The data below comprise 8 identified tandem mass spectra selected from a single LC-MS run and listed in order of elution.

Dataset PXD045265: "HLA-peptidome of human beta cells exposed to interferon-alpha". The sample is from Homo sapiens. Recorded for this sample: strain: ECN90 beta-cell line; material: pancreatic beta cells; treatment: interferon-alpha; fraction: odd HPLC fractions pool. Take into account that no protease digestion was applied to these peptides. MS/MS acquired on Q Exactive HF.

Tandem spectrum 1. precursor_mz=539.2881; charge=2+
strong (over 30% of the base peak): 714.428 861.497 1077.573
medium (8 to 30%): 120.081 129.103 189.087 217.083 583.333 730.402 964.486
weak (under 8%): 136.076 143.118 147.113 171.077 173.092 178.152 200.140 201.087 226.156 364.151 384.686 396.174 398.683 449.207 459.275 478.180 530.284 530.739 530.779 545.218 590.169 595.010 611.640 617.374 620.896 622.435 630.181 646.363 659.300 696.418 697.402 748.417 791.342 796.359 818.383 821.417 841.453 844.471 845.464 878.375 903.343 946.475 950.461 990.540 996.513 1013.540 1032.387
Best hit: SEFPSRNKL (99%)
Modified residues: none
Backbone bonds with an ion: 6 of 8
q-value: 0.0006
Observed mass: 1076.562 Da
Identified fragments: 120.081 -> F immonium | 189.087 -> a2 | 217.083 -> b2 | 364.151 -> b3 | 530.284 -> precursor-H2O++ | 530.779 -> precursor-NH3++ | 583.333 -> internal-PSRNK | 617.374 -> y5 | 696.418 -> y6-H2O | 697.402 -> y6-NH3 | 714.428 -> y6 | 818.383 -> b7 | 844.471 -> y7-NH3 | 861.497 -> y7 | 946.475 -> b8 | 990.540 -> y8 | 1077.573 -> precursor

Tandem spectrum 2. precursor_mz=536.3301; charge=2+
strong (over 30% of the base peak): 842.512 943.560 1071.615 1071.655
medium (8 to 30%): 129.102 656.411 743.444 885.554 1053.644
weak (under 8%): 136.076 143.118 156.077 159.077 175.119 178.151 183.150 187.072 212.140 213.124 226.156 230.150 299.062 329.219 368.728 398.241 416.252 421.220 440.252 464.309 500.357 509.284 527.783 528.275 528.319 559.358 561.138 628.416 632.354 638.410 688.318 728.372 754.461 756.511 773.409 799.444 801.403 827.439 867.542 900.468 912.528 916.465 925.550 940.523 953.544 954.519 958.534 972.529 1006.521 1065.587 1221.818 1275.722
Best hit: KTVSPALISR (99%)
Modified residues: none
Backbone bonds with an ion: 6 of 9
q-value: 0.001
Observed mass: 1070.646 Da
Identified fragments: 175.119 -> y1 | 212.140 -> b2-H2O | 213.124 -> b2-NH3 | 230.150 -> b2 | 329.219 -> b3 | 398.241 -> b4-H2O | 416.252 -> b4 | 559.358 -> y5 | 656.411 -> y6 | 743.444 -> y7 | 842.512 -> y8 | 925.550 -> y9-H2O | 943.560 -> y9 | 1071.655 -> precursor

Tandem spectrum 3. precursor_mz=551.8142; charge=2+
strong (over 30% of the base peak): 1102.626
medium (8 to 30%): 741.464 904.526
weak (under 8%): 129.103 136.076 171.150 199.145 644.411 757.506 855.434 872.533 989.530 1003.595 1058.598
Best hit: TEDRRTLVL (90%)
Modified residues: none
Backbone bonds with an ion: 2 of 8
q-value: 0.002
Observed mass: 1101.614 Da
Identified fragments: 757.506 -> y6 | 855.434 -> b7-NH3 | 872.533 -> y7 | 1102.626 -> precursor
Further peaks fit a co-eluting peptide: VVYPKVIER (2+, m/z 551.83): 199.145 -> b2 | 644.411 -> y5 | 741.464 -> y6 | 904.526 -> y7 | 1003.595 -> y8

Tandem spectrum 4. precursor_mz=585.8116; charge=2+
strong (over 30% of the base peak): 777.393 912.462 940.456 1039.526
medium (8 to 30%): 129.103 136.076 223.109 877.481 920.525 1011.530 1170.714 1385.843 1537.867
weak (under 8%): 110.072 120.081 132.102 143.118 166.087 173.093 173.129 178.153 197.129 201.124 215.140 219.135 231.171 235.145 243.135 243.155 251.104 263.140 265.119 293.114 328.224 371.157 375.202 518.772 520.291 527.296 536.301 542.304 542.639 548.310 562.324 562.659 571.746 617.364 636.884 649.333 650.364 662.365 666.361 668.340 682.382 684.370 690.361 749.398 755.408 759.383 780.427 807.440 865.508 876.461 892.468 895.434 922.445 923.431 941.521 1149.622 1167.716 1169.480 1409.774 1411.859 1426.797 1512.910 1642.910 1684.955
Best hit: SYIREQYVL (99%)
Modified residues: none
Backbone bonds with an ion: 7 of 8
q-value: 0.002
Observed mass: 1169.609 Da
Identified fragments: 132.102 -> y1 | 136.076 -> Y immonium | 223.109 -> a2 | 231.171 -> y2 | 235.145 -> internal-YV-CO | 251.104 -> b2 | 263.140 -> internal-YV | 520.291 -> b4 | 527.296 -> internal-IREQ | 649.333 -> b5 | 749.398 -> a6 | 759.383 -> b6-H2O | 777.393 -> b6 | 807.440 -> y6 | 912.462 -> a7 | 920.525 -> y7 | 922.445 -> b7-H2O | 923.431 -> b7-NH3 | 940.456 -> b7 | 1011.530 -> a8 | 1039.526 -> b8

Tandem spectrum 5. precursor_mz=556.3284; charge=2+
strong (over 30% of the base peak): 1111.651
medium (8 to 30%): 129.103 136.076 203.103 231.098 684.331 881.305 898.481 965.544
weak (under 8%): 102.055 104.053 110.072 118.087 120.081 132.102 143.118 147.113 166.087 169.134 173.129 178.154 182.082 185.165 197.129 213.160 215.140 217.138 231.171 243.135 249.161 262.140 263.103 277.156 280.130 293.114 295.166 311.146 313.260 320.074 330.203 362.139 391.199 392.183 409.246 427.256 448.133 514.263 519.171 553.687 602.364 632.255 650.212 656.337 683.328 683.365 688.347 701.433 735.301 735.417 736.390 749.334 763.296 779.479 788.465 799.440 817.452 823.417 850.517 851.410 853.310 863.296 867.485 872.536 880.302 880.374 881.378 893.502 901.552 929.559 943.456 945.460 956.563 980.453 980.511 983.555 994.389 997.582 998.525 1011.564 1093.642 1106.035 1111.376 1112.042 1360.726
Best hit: (pyro)-QVLSVRIADK (90%)
Modified residues: cyclisation to pyroglutamate on the N-terminus
Backbone bonds with an ion: 7 of 9
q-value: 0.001
Observed mass: 1110.642 Da
Identified fragments: 129.103 -> y1-H2O | 147.113 -> y1 | 262.140 -> y2 | 602.364 -> y5 | 701.433 -> y6 | 779.479 -> b7 | 788.465 -> y7 | 850.517 -> b8 | 901.552 -> y8 | 965.544 -> b9 | 1111.651 -> precursor

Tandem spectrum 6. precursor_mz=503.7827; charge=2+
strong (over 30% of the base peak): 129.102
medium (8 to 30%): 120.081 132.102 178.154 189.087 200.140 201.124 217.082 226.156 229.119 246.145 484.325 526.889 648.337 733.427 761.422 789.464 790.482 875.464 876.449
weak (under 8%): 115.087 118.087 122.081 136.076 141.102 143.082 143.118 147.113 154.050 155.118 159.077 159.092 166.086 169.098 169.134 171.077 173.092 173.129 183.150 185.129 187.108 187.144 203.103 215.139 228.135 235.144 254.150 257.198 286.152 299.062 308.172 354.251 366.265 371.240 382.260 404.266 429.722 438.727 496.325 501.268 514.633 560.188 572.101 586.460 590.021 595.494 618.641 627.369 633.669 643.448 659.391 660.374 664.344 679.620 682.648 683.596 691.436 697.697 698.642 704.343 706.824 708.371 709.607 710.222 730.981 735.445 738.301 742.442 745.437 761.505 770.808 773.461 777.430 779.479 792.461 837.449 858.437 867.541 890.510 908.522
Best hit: SEGKVFINI (99%)
Modified residues: none
Backbone bonds with an ion: 5 of 8
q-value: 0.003
Observed mass: 1005.551 Da
Identified fragments: 120.081 -> F immonium | 132.102 -> y1 | 189.087 -> a2 | 217.082 -> b2 | 228.135 -> y2-H2O | 229.119 -> y2-NH3 | 246.145 -> y2 | 429.722 -> b8-NH3++ | 501.268 -> b5 | 648.337 -> b6 | 733.427 -> a7 | 761.422 -> b7 | 773.461 -> y7-NH3 | 790.482 -> y7 | 858.437 -> b8-NH3 | 875.464 -> b8

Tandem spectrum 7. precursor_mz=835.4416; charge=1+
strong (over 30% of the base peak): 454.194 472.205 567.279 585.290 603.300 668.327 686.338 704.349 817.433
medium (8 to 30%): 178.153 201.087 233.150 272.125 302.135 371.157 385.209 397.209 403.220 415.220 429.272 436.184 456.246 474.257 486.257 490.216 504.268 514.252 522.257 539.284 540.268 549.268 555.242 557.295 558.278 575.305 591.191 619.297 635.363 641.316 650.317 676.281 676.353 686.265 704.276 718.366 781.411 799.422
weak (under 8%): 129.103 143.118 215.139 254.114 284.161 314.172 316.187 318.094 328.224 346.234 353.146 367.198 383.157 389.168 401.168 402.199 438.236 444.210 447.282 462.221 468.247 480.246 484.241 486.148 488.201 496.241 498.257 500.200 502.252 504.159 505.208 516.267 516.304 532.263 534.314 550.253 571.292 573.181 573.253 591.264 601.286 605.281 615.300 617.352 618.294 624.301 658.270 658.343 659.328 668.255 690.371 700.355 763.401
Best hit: AETSTLTI (99%)
Modified residues: none
Backbone bonds with an ion: 6 of 7
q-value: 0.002
Observed mass: 834.434 Da
Identified fragments: 201.087 -> b2 | 215.139 -> y2-H2O | 233.150 -> y2 | 302.135 -> b3 | 316.187 -> internal-TLT | 328.224 -> y3-H2O | 346.234 -> y3 | 371.157 -> b4-H2O | 389.168 -> b4 | 403.220 -> internal-TSTL | 429.272 -> y4-H2O | 447.282 -> y4 | 462.221 -> a5 | 472.205 -> b5-H2O | 490.216 -> b5 | 516.304 -> y5-H2O | 534.314 -> y5 | 575.305 -> a6 | 585.290 -> b6-H2O | 603.300 -> b6 | 617.352 -> y6-H2O | 635.363 -> y6 | 676.353 -> a7 | 686.338 -> b7-H2O | 704.349 -> b7 | 817.433 -> precursor-H2O

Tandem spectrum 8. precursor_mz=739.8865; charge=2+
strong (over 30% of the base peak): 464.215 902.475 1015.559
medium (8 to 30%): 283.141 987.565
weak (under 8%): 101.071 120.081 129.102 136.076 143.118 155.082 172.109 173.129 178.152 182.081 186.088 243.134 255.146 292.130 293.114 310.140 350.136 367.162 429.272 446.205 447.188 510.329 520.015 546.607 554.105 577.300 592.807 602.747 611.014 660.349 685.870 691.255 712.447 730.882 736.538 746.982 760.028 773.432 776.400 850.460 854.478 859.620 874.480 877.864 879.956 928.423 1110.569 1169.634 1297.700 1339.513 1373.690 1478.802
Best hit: FLRNELEIPGQY (99%)
Modified residues: none
Backbone bonds with an ion: 7 of 11
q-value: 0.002
Observed mass: 1477.758 Da
Identified fragments: 101.071 -> Q immonium | 120.081 -> F immonium | 136.076 -> Y immonium | 155.082 -> internal-PG | 182.081 -> y1 | 186.088 -> internal-GQ | 243.134 -> internal-EL | 283.141 -> internal-PGQ | 292.130 -> y2-H2O | 293.114 -> y2-NH3 | 310.140 -> y2 | 350.136 -> y3-NH3 | 367.162 -> y3 | 446.205 -> y4-H2O | 447.188 -> y4-NH3 | 464.215 -> y4 | 577.300 -> y5 | 660.349 -> b5 | 730.882 -> precursor-H2O++ | 773.432 -> b6 | 874.480 -> a7 | 902.475 -> b7 | 987.565 -> a8 | 1015.559 -> b8 | 1169.634 -> b10 | 1297.700 -> b11